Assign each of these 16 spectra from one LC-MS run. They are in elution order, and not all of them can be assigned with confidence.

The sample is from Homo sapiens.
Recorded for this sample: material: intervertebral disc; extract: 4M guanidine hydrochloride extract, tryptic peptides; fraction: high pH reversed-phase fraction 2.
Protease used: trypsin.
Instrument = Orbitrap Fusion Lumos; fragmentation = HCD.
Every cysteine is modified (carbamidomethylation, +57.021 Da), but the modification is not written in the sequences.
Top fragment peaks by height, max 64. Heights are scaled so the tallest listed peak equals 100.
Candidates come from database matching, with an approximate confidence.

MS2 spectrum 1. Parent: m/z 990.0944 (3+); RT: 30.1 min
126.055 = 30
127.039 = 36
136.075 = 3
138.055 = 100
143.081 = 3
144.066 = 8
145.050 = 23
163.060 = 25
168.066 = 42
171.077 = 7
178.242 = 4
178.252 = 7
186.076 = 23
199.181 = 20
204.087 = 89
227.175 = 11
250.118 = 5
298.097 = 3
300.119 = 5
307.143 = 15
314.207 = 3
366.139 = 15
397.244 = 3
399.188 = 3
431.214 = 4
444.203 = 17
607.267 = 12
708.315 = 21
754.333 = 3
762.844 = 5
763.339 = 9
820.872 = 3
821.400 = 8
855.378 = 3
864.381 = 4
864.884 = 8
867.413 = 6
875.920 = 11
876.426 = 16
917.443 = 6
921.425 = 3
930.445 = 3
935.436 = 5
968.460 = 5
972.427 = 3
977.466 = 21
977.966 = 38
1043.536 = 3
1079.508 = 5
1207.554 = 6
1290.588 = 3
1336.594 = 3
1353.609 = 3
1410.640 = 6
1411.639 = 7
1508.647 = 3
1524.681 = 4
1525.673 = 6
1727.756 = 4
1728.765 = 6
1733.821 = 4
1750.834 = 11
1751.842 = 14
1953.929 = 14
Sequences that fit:
- LLSTEGSQN(HexNAc2Hex5)ITYHCK at M+1 (prob. 0.90)
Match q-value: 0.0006
Protein match: Collagen alpha-1(II) chain (COL2A1, P02458)
Species: Homo sapiens
Order not shown by the fragments: G6-Q8, C14-K15
Peak identities:
- 136.075: immonium Y
- 138.055: ox HexNAc fragment
- 144.066: ox HexNAc fragment
- 168.066: ox HexNAc-2H2O
- 186.076: ox HexNAc-H2O
- 199.181: a2+
- 204.087: ox HexNAc
- 227.175: b2+
- 298.097: internal HC
- 307.143: y2+
- 314.207: b3+
- 366.139: ox HexHexNAc
- 397.244: b4-H2O+
- 431.214: internal LSTE
- 444.203: y3+
- 607.267: y4+
- 708.315: y5+
- 754.333: y13-NH3++
- 762.844: y13++
- 763.339: y13++ iso1
- 821.400: y6+
- 875.920: Y0++
- 876.426: Y0++ iso1
- 930.445: b9+
- 935.436: y7+
- 977.466: Y1++
- 977.966: Y1++ iso1
- 1043.536: b10+
- 1207.554: y10+
- 1336.594: y11+
- 1524.681: y13+
- 1525.673: y13+ iso1
- 1750.834: Y0+
- 1751.842: Y0+ iso1
- 1953.929: Y1+

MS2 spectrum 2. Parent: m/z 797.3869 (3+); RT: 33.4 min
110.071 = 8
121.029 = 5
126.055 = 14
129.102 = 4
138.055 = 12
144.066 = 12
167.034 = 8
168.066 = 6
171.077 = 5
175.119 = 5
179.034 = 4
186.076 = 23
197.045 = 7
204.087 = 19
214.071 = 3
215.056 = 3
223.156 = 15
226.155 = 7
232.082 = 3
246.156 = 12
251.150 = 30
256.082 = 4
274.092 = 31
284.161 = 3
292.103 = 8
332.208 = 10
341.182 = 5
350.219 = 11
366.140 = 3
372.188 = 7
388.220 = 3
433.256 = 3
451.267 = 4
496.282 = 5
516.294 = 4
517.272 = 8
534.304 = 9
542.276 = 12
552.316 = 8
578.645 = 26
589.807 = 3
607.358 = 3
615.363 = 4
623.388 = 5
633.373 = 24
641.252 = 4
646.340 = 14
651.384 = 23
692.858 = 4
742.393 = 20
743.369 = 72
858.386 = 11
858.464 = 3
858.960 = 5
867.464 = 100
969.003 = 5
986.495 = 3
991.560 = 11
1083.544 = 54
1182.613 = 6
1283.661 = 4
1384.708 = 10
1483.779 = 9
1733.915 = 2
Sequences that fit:
- HLVTTVPKDPEAAEAR with O-linked sugar of composition HexNAc1Hex1NeuAc1 (+656.228 Da); the site is not settled (prob. 0.90)
Peak identities:
- 110.071: immonium H
- 138.055: ox HexNAc fragment
- 144.066: ox HexNAc fragment
- 168.066: ox HexNAc-2H2O
- 175.119: y1+
- 186.076: ox HexNAc-H2O
- 204.087: ox HexNAc
- 223.156: a2+
- 226.155: internal PK
- 246.156: y2+
- 251.150: b2+
- 274.092: ox NeuAc-H2O
- 292.103: ox NeuAc
- 332.208: b3-H2O+
- 341.182: internal PKD
- 350.219: b3+
- 366.140: ox HexHexNAc
- 372.188: y7++
- 433.256: b4-H2O+
- 451.267: b4+
- 496.282: b9++
- 517.272: y5+
- 534.304: b5-H2O+
- 542.276: y10++
- 552.316: b5+
- 578.645: Y0+++
- 623.388: a6+
- 633.373: b6-H2O+
- 646.340: Y1+++
- 651.384: b6+
- 692.858: y13++
- 742.393: y14++
- 743.369: y7+
- 867.464: Y0++
- 969.003: Y1++
- 986.495: y9+
- 991.560: b9+
- 1083.544: y10+
- 1182.613: y11+
- 1283.661: y12+
- 1384.708: y13+
- 1483.779: y14+
- 1733.915: Y0+

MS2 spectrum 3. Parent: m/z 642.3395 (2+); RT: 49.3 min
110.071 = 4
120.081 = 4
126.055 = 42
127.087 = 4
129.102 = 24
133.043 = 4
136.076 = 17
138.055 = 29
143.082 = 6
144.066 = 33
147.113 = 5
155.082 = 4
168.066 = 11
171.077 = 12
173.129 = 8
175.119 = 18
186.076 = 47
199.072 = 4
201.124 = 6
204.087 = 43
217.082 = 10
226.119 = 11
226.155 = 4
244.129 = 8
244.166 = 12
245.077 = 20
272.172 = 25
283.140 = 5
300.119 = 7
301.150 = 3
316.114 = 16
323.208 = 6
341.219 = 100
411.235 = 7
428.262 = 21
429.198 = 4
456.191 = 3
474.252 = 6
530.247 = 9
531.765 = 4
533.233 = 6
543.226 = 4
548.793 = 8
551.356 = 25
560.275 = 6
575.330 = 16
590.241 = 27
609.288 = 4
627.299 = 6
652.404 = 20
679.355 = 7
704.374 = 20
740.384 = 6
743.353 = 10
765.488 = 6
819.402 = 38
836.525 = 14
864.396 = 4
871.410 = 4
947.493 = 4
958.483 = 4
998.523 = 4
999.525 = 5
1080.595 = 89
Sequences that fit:
- DEAIT(O-HexNAc1)PLPPK (prob. 0.90)
Protein match: Mimecan (OGN, P20774)
Species: Homo sapiens
Order not shown by the fragments: D1-E2
Peak identities:
- 129.102: y1-H2O+
- 138.055: ox HexNAc fragment
- 144.066: ox HexNAc fragment
- 147.113: y1+
- 168.066: ox HexNAc-2H2O
- 186.076: ox HexNAc-H2O
- 204.087: ox HexNAc
- 217.082: a2+
- 226.155: y2-H2O+
- 244.166: y2+
- 245.077: b2+
- 316.114: b3+
- 323.208: y3-H2O+
- 341.219: y3+
- 429.198: b4+
- 530.247: b5+
- 551.356: y5+
- 609.288: b6-H2O+
- 627.299: b6+
- 652.404: y6+
- 740.384: b7+
- 765.488: y7+
- 836.525: y8+
- 1080.595: Y0+

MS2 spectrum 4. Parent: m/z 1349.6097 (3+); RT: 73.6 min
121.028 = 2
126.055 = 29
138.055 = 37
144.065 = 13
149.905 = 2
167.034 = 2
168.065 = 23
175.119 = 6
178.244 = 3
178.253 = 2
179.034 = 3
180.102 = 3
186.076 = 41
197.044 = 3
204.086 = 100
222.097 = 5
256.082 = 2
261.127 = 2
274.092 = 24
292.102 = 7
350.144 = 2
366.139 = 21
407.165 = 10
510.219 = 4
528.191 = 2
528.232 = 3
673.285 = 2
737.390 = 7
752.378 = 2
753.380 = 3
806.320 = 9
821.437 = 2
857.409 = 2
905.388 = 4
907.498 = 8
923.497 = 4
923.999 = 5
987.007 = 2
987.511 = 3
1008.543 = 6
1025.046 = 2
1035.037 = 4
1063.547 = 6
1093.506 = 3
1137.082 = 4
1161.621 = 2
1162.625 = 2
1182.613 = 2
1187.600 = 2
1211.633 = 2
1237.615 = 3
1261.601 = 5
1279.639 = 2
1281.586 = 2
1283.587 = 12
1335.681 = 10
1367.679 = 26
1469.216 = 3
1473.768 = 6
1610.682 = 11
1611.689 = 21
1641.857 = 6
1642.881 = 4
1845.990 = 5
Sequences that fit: no reliable match

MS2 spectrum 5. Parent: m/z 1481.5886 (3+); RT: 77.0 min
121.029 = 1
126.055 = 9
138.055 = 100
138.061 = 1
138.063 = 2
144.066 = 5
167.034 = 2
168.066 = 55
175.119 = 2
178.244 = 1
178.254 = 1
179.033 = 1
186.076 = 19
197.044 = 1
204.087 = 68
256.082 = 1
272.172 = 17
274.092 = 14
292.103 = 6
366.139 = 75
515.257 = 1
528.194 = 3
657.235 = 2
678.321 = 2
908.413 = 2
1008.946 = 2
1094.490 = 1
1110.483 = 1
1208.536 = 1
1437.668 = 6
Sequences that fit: not identified

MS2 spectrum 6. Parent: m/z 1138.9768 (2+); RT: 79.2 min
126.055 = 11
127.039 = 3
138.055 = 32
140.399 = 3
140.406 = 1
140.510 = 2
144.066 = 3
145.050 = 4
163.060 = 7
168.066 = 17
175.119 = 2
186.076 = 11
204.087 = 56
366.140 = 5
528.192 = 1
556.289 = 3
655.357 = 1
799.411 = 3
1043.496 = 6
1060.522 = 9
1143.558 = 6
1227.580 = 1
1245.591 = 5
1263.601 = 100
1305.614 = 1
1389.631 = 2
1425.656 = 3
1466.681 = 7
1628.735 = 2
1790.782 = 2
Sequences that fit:
- FN(HexNAc2Hex5)GSVSFFR (prob. 0.90)
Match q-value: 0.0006
Protein match: Microfibril-associated glycoprotein 4 (MFAP4, P55083)
Species: Homo sapiens
Order not shown by the fragments: F1-N2, G3-S4, S6-F8
Peak identities:
- 138.055: ox HexNAc fragment
- 144.066: ox HexNAc fragment
- 168.066: ox HexNAc-2H2O
- 175.119: y1+
- 186.076: ox HexNAc-H2O
- 204.087: ox HexNAc
- 366.140: ox HexHexNAc
- 528.192: ox Hex2HexNAc
- 556.289: y4+
- 655.357: y5+
- 799.411: y7+
- 1060.522: Y0+
- 1263.601: Y1+
- 1466.681: Y2+
- 1628.735: Y3+
- 1790.782: Y4+

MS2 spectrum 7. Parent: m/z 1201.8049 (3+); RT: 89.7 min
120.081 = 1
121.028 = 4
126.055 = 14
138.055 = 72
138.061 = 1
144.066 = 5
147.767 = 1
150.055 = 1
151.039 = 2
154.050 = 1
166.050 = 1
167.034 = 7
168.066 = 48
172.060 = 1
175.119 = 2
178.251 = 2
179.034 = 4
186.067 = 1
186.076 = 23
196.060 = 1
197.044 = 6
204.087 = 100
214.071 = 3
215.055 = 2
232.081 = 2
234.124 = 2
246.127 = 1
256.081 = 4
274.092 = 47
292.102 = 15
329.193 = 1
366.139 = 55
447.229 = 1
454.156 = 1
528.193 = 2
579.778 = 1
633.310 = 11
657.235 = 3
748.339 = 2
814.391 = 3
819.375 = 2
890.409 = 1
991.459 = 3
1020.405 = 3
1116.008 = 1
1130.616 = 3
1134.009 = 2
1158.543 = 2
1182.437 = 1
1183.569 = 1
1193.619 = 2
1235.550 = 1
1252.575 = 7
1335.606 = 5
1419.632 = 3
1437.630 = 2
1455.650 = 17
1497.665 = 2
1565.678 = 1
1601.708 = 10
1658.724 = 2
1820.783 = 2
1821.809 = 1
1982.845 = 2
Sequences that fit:
- N(HexNAc4Hex5Fuc1NeuAc2)FTAADWGQSR (prob. 0.90)
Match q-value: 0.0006
Protein match: Collagen alpha-1(VI) chain (COL6A1, P12109)
Species: Homo sapiens
Order not shown by the fragments: N1-F2, G8-S10
Peak identities:
- 120.081: immonium F
- 138.055: ox HexNAc fragment
- 144.066: ox HexNAc fragment
- 168.066: ox HexNAc-2H2O
- 175.119: y1+
- 186.076: ox HexNAc-H2O
- 204.087: ox HexNAc
- 234.124: a2+
- 274.092: ox NeuAc-H2O
- 292.102: ox NeuAc
- 366.139: ox HexHexNAc
- 447.229: y4+
- 528.193: ox Hex2HexNAc
- 633.310: y5+
- 657.235: ox HexHexNAcNeuAc
- 748.339: y6+
- 819.375: y7+
- 890.409: y8+
- 991.459: y9+
- 1252.575: Y0+
- 1455.650: Y1+
- 1601.708: Y1+Fuc+
- 1658.724: Y2+
- 1820.783: Y3+
- 1982.845: Y4+

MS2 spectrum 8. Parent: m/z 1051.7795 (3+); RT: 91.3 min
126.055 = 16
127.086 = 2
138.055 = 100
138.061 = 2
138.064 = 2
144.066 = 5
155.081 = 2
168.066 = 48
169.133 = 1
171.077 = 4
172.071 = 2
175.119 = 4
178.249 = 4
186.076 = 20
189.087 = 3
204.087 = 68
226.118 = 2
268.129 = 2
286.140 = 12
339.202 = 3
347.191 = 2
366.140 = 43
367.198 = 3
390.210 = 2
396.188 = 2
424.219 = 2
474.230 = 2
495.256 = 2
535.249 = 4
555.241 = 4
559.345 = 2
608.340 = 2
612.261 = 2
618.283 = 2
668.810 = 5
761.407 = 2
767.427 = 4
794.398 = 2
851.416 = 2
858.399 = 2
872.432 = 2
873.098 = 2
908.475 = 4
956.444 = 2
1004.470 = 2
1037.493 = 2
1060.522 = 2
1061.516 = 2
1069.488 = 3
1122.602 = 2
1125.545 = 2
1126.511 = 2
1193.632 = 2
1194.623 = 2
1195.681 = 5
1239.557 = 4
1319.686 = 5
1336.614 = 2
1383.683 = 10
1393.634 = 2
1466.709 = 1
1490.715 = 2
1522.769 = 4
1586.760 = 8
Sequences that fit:
- N(HexNAc4Hex5Fuc1)M(ox)TLFSDLVAEK at M+1 (prob. 0.90)
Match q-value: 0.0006
Protein match: Collagen alpha-2(VI) chain (COL6A2, P12110)
Species: Homo sapiens
Order not shown by the fragments: N1-M2, T3-L4, S6-D7, L8-V9, A10-K12
Peak identities:
- 138.055: ox HexNAc fragment
- 144.066: ox HexNAc fragment
- 168.066: ox HexNAc-2H2O
- 186.076: ox HexNAc-H2O
- 204.087: ox HexNAc
- 347.191: y3+
- 366.140: ox HexHexNAc
- 559.345: y5+
- 761.407: y7+
- 908.475: y8+
- 1037.493: b9+
- 1122.602: y10+
- 1383.683: Y0+
- 1586.760: Y1+

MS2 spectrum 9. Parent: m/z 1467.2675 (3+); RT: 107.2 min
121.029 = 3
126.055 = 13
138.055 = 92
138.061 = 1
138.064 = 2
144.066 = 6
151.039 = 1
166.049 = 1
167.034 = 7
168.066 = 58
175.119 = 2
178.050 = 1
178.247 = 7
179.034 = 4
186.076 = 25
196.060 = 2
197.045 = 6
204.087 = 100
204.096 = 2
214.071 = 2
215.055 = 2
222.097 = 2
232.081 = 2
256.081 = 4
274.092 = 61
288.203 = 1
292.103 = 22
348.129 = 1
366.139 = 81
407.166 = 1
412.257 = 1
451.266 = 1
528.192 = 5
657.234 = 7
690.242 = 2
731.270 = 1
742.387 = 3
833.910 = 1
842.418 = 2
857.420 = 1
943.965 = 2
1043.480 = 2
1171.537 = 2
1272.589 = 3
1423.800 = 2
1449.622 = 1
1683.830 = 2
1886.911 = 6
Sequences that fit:
- LANLTQGEDQYYLR carrying about 2716 Da of N-glycan of unsettled composition (prob. 0.90)
Peak identities:
- 138.055: ox HexNAc fragment
- 144.066: ox HexNAc fragment
- 168.066: ox HexNAc-2H2O
- 175.119: y1+
- 186.076: ox HexNAc-H2O
- 204.087: ox HexNAc
- 274.092: ox NeuAc-H2O
- 288.203: y2+
- 292.103: ox NeuAc
- 366.139: ox HexHexNAc
- 412.257: b4+
- 451.266: y3+
- 528.192: ox Hex2HexNAc
- 657.234: ox HexHexNAcNeuAc
- 742.387: y5+
- 842.418: Y0++
- 857.420: y6+
- 943.965: Y1++
- 1043.480: y8+
- 1171.537: y9+
- 1272.589: y10+
- 1683.830: Y0+
- 1886.911: Y1+

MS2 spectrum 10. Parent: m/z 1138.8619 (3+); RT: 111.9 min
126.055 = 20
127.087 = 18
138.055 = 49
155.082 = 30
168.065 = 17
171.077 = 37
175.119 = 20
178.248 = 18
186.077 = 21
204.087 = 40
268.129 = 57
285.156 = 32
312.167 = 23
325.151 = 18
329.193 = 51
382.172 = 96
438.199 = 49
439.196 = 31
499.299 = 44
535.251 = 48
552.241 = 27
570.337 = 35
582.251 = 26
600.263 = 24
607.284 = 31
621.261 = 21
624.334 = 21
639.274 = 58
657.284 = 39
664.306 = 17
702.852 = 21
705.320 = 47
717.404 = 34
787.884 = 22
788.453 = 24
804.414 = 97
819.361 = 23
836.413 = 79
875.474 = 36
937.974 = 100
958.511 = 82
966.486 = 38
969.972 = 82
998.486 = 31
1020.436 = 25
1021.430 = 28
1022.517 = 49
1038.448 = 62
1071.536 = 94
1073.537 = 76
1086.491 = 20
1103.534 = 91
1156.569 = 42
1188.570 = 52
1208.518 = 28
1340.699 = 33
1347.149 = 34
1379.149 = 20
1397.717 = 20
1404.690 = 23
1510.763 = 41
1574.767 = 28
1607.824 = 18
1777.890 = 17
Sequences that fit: unknown

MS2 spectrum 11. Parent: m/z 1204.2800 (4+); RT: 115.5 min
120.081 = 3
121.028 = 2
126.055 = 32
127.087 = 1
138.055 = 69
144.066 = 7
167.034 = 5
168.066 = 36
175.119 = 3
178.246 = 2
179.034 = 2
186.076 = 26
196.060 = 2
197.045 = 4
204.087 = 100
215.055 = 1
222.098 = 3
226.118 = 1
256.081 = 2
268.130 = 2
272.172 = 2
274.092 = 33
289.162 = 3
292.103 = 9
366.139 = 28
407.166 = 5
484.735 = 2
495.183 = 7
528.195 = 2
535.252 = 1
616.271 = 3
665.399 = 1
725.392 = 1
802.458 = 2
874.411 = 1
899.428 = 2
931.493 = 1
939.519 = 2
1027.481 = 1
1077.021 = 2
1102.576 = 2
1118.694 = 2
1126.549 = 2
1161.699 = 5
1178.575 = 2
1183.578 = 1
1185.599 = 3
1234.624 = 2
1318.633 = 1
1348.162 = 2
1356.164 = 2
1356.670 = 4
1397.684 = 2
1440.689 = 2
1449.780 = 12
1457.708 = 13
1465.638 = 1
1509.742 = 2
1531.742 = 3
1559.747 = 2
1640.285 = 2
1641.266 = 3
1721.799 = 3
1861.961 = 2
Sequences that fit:
- MN(HexNAc5Hex4Fuc1NeuAc1)LTVMCPSIDPLHYHHLTYIR at M+2 (prob. 0.90)
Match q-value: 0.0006
Protein match: Osteomodulin (OMD, Q99983)
Species: Homo sapiens
Order not shown by the fragments: M1-T4, M6-C7, P8-D11, P12-H14, L18-I21
Peak identities:
- 138.055: ox HexNAc fragment
- 144.066: ox HexNAc fragment
- 168.066: ox HexNAc-2H2O
- 175.119: y1+
- 186.076: ox HexNAc-H2O
- 204.087: ox HexNAc
- 274.092: ox NeuAc-H2O
- 292.103: ox NeuAc
- 366.139: ox HexHexNAc
- 528.195: ox Hex2HexNAc
- 665.399: y5+
- 725.392: y11++
- 802.458: y6+
- 931.493: y15++
- 939.519: y7+
- 1077.021: y17++
- 1102.576: y8+
- 1126.549: y18++
- 1356.164: Y0++
- 1356.670: Y0++ iso1
- 1449.780: y11+
- 1457.708: Y1++
- 1640.285: Y3++
- 1861.961: y15+

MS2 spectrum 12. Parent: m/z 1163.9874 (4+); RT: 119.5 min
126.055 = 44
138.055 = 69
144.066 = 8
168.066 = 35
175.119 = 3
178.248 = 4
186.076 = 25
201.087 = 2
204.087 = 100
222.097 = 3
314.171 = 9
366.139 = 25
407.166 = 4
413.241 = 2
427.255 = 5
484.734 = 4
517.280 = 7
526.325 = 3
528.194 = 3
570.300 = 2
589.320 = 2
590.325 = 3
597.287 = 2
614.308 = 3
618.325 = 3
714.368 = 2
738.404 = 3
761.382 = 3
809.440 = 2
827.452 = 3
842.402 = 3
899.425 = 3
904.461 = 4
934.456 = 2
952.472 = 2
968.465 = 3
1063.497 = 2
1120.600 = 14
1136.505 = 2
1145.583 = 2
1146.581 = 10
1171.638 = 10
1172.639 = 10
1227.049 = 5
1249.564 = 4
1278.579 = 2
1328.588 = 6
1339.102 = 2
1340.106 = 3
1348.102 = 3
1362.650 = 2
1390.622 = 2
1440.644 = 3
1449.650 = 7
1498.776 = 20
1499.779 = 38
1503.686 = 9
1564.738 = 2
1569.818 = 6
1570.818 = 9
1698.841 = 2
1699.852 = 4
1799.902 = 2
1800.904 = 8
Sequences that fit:
- ELPGVCNETMMALWEECKPCLK carrying about 1956 Da of N-glycan of unsettled composition, taking the precursor as the M+2 isotope peak (prob. 0.90)
Peak identities:
- 138.055: ox HexNAc fragment
- 144.066: ox HexNAc fragment
- 168.066: ox HexNAc-2H2O
- 186.076: ox HexNAc-H2O
- 204.087: ox HexNAc
- 366.139: ox HexHexNAc
- 517.280: y4+
- 528.194: ox Hex2HexNAc
- 934.456: y7+
- 1063.497: y8+
- 1227.049: y20++
- 1249.564: y9+
- 1348.102: Y0++
- 1362.650: y10+
- 1449.650: Y1++
- 1564.738: y12+

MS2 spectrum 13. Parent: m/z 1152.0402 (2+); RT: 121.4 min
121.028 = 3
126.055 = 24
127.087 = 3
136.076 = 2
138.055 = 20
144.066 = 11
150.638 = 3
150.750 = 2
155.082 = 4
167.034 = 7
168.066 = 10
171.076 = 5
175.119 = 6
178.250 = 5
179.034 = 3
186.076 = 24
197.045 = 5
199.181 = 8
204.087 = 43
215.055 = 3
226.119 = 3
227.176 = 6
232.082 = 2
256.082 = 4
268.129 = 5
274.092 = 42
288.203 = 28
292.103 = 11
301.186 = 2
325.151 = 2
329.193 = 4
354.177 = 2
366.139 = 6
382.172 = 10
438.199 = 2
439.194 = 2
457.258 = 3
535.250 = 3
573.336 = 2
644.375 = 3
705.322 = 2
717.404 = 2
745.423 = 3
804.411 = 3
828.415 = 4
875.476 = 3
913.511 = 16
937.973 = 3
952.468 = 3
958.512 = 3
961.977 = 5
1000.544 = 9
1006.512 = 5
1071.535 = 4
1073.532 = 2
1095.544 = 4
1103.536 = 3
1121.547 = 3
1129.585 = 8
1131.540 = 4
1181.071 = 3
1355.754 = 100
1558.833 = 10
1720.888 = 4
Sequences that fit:
- LLESPATALGDIR, carrying O-linked sugar of composition HexNAc1Hex1NeuAc2 (+947.323 Da) at an undetermined site (prob. 0.90)
Peak identities:
- 138.055: ox HexNAc fragment
- 144.066: ox HexNAc fragment
- 168.066: ox HexNAc-2H2O
- 175.119: y1+
- 186.076: ox HexNAc-H2O
- 199.181: a2+
- 204.087: ox HexNAc
- 227.176: b2+
- 274.092: ox NeuAc-H2O
- 288.203: y2+
- 292.103: ox NeuAc
- 366.139: ox HexHexNAc
- 457.258: y9++
- 573.336: y5+
- 644.375: y6+
- 745.423: y7+
- 913.511: y9+
- 1000.544: y10+
- 1129.585: y11+
- 1355.754: Y0+
- 1558.833: Y1+

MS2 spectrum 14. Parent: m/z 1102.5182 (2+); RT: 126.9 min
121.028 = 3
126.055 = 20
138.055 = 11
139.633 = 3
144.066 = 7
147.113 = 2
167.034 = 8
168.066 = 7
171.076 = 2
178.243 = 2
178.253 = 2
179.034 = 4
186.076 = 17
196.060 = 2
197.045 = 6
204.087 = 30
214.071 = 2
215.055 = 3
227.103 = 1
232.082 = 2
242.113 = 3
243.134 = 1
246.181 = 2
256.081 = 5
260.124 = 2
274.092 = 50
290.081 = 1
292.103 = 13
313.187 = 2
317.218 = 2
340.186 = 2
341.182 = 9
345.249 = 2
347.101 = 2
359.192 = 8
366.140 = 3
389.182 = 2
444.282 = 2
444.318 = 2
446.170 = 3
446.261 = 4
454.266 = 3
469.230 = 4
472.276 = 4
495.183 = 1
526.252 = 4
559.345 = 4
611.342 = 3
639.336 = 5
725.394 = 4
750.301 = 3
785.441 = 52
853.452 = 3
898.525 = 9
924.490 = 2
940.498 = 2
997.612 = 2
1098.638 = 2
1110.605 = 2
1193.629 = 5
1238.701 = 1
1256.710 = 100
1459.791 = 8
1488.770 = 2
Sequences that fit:
- SATVIPEIEGIK with O-linked sugar of composition HexNAc1Hex1NeuAc2 (+947.323 Da); the site is not settled (prob. 0.90)
Peak identities:
- 138.055: ox HexNAc fragment
- 144.066: ox HexNAc fragment
- 147.113: y1+
- 168.066: ox HexNAc-2H2O
- 186.076: ox HexNAc-H2O
- 204.087: ox HexNAc
- 227.103: internal PE
- 242.113: b3-H2O+
- 243.134: internal EI
- 260.124: b3+
- 274.092: ox NeuAc-H2O
- 292.103: ox NeuAc
- 317.218: y3+
- 340.186: internal IPE
- 341.182: b4-H2O+
- 359.192: b4+
- 366.140: ox HexHexNAc
- 444.282: a5+
- 446.261: y4+
- 454.266: b5-H2O+
- 469.230: internal PEIE
- 472.276: b5+
- 526.252: internal PEIEG
- 559.345: y5+
- 639.336: internal PEIEGI
- 785.441: y7+
- 898.525: y8+
- 940.498: b9+
- 1098.638: y10+
- 1110.605: b11+
- 1256.710: Y0+
- 1459.791: Y1+

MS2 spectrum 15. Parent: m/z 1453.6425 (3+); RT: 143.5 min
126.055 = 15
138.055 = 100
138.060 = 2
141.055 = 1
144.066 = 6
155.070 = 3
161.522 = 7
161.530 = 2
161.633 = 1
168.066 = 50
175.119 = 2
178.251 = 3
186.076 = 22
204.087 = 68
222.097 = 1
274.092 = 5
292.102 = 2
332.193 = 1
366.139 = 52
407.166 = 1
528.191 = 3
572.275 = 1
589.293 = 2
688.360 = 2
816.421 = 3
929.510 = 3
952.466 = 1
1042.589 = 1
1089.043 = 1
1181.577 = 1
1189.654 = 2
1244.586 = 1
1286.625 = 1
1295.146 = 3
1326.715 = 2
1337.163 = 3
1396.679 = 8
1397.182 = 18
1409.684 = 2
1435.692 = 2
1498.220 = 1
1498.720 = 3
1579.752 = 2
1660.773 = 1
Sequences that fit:
- LNWTAADQAYEHFIIQVQEANK carrying about 1769 Da of N-glycan of unsettled composition, taking the precursor as the M+1 isotope peak (prob. 0.90)
Peak identities:
- 138.055: ox HexNAc fragment
- 144.066: ox HexNAc fragment
- 168.066: ox HexNAc-2H2O
- 186.076: ox HexNAc-H2O
- 204.087: ox HexNAc
- 332.193: y3+
- 366.139: ox HexHexNAc
- 528.191: ox Hex2HexNAc
- 589.293: y5+
- 688.360: y6+
- 816.421: y7+
- 929.510: y8+
- 1042.589: y9+
- 1181.577: y20++
- 1189.654: y10+
- 1295.146: Y0++
- 1326.715: y11+
- 1396.679: Y1++
- 1397.182: Y1++ iso1
- 1498.220: Y2++
- 1498.720: Y2++ iso1
- 1660.773: b14+

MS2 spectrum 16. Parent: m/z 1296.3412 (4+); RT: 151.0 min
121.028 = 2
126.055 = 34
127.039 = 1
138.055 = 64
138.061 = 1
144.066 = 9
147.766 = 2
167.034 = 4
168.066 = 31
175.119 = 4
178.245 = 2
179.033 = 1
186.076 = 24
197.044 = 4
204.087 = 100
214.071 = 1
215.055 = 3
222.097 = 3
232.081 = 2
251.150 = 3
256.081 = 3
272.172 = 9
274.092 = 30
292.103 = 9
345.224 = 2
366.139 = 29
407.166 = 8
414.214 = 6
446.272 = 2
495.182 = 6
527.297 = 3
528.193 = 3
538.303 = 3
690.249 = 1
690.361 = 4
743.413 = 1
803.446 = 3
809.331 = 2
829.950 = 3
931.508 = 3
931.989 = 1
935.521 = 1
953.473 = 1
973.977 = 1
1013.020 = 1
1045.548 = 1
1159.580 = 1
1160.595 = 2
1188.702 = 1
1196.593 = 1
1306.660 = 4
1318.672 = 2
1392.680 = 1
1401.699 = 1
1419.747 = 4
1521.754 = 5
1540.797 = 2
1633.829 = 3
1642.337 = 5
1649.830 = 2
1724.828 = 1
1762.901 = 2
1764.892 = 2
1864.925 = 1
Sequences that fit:
- IHYLYLQNNFITELPVESFQNATGLR with an N-glycan of about 2102 Da, composition not settled (prob. 0.90)
Peak identities:
- 138.055: ox HexNAc fragment
- 144.066: ox HexNAc fragment
- 168.066: ox HexNAc-2H2O
- 175.119: y1+
- 186.076: ox HexNAc-H2O
- 204.087: ox HexNAc
- 251.150: b2+
- 345.224: y3+
- 366.139: ox HexHexNAc
- 414.214: b3+
- 446.272: y4+
- 527.297: b4+
- 528.193: ox Hex2HexNAc
- 690.361: b5+
- 803.446: b6+
- 931.508: b7+
- 953.473: Y4++++
- 1045.548: b8+
- 1159.580: b9+
- 1306.660: b10+
- 1318.672: y12+
- 1419.747: b11+
- 1540.797: Y0++
- 1642.337: Y1++
- 1649.830: b13+
- 1762.901: b14+